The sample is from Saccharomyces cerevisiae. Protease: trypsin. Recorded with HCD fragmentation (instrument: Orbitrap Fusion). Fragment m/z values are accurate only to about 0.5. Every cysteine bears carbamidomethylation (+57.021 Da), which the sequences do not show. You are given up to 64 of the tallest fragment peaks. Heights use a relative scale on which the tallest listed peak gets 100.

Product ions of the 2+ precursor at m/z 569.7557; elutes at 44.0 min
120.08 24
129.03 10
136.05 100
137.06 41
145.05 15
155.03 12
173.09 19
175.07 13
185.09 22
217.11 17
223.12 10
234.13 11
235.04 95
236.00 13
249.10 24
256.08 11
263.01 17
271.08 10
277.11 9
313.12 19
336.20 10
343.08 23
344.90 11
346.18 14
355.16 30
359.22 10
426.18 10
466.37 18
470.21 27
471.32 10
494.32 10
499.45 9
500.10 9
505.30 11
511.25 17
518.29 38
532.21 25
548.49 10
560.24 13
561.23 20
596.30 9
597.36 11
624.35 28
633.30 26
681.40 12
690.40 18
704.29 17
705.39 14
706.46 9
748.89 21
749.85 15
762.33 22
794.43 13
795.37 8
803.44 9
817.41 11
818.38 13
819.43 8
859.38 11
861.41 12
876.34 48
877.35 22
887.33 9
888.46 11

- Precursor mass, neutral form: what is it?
  1137.497 Da, the result of (m/z minus 1.00728) times 2.

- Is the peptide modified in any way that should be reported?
  Yes, this peptide has a heavy SILAC label on R9.

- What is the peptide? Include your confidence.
    DFNEDYGLR(+10): 0.99

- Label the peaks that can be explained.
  [(120.08, "immonium F"), (136.05, "immonium Y"), (185.09, "y1"), (235.04, "a2"), (263.01, "b2"), (355.16, "y3"), (518.29, "y4"), (633.30, "y5"), (762.33, "y6"), (859.38, "y7-17"), (876.34, "y7"), (877.35, "y7 M+1")]